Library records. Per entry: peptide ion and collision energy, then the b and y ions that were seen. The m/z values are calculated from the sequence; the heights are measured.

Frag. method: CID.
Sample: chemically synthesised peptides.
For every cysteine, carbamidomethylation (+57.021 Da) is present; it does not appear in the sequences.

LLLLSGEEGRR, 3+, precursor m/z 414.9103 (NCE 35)
227.175 11 b2
340.259 3 b3
352.178 2 y6²⁺
395.694 7 y7²⁺
452.236 10 y8²⁺
453.344 5 b4
508.778 100 y9²⁺
565.320 5 y10²⁺

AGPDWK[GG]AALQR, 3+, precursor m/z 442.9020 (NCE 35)
129.066 2 b2
175.119 4 y1
208.634 5 y3²⁺
244.153 8 y4²⁺
279.672 9 y5²⁺
303.178 28 y2
341.146 11 b4
385.185 53 b6²⁺
400.741 100 y6²⁺
416.262 68 y3
420.704 22 b7²⁺
456.222 22 b8²⁺
487.299 52 y4
493.780 15 y7²⁺
512.764 12 b9²⁺
527.225 40 b5
551.294 4 y8²⁺
558.336 53 y5
576.793 3 b10²⁺
599.820 45 y9²⁺
628.331 7 y10²⁺
769.363 7 b6
840.400 5 b7
911.437 2 b8

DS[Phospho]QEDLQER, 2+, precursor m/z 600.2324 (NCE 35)
175.119 4 y1
283.033 3 b2
304.162 33 y2
411.091 2 b3
432.220 55 y3
459.220 8 y7²⁺
540.134 19 b4
542.719 100 y8²⁺
545.304 32 y4
655.161 11 b5
660.331 47 y5
768.245 6 b6
789.374 23 y6
896.303 10 b7
917.432 5 y7
1025.346 6 b8

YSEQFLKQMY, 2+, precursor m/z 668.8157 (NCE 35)
313.122 28 y2
380.145 3 b3
441.180 10 y3
508.204 10 b4
512.759 59 b8²⁺
543.768 8 y8²⁺
569.275 100 y4
578.279 64 b9²⁺
587.284 23 y9²⁺
655.272 13 b5
682.359 21 y5
768.356 49 b6
829.428 23 y6
896.451 28 b7
957.486 8 y7
1024.510 82 b8
1086.529 8 y8
1155.550 46 b9

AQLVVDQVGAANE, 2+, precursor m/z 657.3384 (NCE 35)
200.103 3 b2
262.103 12 y2
313.187 13 b3
333.140 10 y3
404.178 4 y4
412.255 32 b4
461.199 37 y5
511.324 80 b5
560.267 18 y6
626.351 17 b6
688.326 12 y7
754.409 17 b7
803.353 100 y8
853.478 64 b8
902.421 41 y9
910.499 9 b9
981.536 28 b10
1001.490 8 y10
1052.573 32 b11
1114.574 1 y11
1166.616 8 b12

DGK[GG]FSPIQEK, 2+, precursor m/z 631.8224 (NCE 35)
276.155 5 y2
373.677 1 b6²⁺
404.214 8 y3
415.194 65 b3
494.248 1 b8²⁺
517.298 9 y4
545.798 19 y8²⁺
558.770 3 b9²⁺
562.262 38 b4
574.309 76 y9²⁺
614.351 95 y5
649.294 14 b5
701.383 65 y6
746.347 1 b6
848.451 100 y7
859.431 11 b7
987.489 8 b8
1116.532 7 b9

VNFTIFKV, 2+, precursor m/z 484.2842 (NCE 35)
214.119 46 b2
246.181 22 y2
361.187 21 b3
377.729 6 y6²⁺
393.250 30 y3
425.745 45 b7²⁺
434.750 6 y7²⁺
462.235 17 b4
506.334 25 y4
575.319 18 b5
607.381 44 y5
722.387 28 b6
754.450 100 y6
850.482 25 b7
868.493 14 y7

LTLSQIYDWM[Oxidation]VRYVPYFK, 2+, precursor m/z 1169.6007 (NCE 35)
543.314 3 b5
554.297 62 y4
653.366 6 y5
656.398 6 b6
816.429 6 y6
819.461 3 b7
934.488 16 b8
972.530 16 y7
1023.014 6 b16²⁺
1062.535 6 y16²⁺
1071.599 9 y8
1096.548 9 b17²⁺
1120.567 3 b9
1218.634 6 y9
1404.713 50 y10
1519.740 9 y11
1522.772 3 b12
1682.804 16 y12
1685.836 6 b13
1784.904 100 b14
1795.888 6 y13

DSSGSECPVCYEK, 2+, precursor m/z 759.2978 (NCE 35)
276.155 3 y2
398.189 2 y6²⁺
434.152 8 b5
439.219 18 y3
478.204 2 y7²⁺
542.726 5 y8²⁺
563.194 10 b6
586.242 6 y9²⁺
599.249 35 y4
614.752 13 y10²⁺
658.268 47 y11²⁺
698.318 4 y5
701.784 9 y12²⁺
723.225 100 b7
795.371 57 y6
820.278 6 b8
919.346 17 b9
955.401 56 y7
1079.377 16 b10
1084.444 26 y8
1171.476 8 y9
1228.497 9 y10
1242.440 10 b11
1315.529 1 y11
1371.483 7 b12

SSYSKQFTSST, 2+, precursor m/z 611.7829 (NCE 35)
207.098 13 y2
294.130 13 y3
338.135 4 b3
395.177 22 y4
425.167 17 b4
465.222 13 b8²⁺
508.738 13 b9²⁺
524.751 100 y9²⁺
542.246 30 y5
552.254 78 b10²⁺
553.262 91 b5
568.267 9 y10²⁺
670.304 17 y6
681.320 26 b6
798.399 17 y7
828.389 57 b7
885.431 43 y8
929.436 65 b8
1016.468 43 b9
1048.495 9 y9
1103.500 9 b10

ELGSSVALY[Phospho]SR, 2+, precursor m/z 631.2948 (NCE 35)
243.134 3 b2
262.151 13 y2
387.187 1 b4
438.205 10 y7²⁺
474.219 2 b5
481.721 1 y8²⁺
505.181 59 y3
510.232 7 y9²⁺
566.774 1 y10²⁺
573.288 12 b6
618.265 41 y4
644.325 2 b7
689.302 100 y5
757.409 6 b8
788.370 17 y6
875.402 17 y7
962.434 3 y8
1000.439 4 b9
1019.456 14 y9

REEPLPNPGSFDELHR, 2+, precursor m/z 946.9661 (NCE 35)
286.151 4 b2
312.178 4 y2
415.194 24 b3
425.262 25 y3
495.754 3 b9²⁺
512.246 1 b4
529.257 3 y9²⁺
539.270 9 b10²⁺
554.305 87 y4
586.278 2 y10²⁺
625.330 12 b5
634.805 2 y11²⁺
669.331 5 y5
670.318 4 b12²⁺
722.383 9 b6
734.839 2 b13²⁺
739.873 7 y13²⁺
791.381 2 b14²⁺
816.400 8 y6
836.426 31 b7
859.910 7 b15²⁺
868.916 10 y15²⁺
903.432 7 y7
933.479 3 b8
960.453 2 y8
990.500 2 b9
1057.506 19 y9
1077.532 2 b10
1171.549 1 y10
1224.601 4 b11
1268.602 19 y11
1339.628 100 b12
1468.670 23 b13
1478.739 38 y13
1581.754 16 b14
1607.781 4 y14
1718.813 35 b15
1736.824 6 y15

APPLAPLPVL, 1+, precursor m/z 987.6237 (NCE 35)
328.223 29 y3
379.234 19 b4
441.307 3 y4
450.271 29 b5
538.360 65 y5
547.324 5 b6
609.397 16 y6
660.408 100 b7
757.461 4 b8
819.534 23 y8
856.529 65 b9
916.587 11 y9

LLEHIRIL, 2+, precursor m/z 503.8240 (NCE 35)
227.175 21 b2
245.186 18 y2
247.142 4 b4²⁺
303.684 2 b5²⁺
326.219 49 y5²⁺
356.218 12 b3
381.735 93 b6²⁺
390.740 65 y6²⁺
401.287 42 y3
438.277 95 b7²⁺
447.282 100 y7²⁺
493.277 19 b4
514.371 38 y4
606.361 14 b5
651.430 47 y5
762.462 21 b6
780.473 59 y6
875.546 17 b7
893.557 5 y7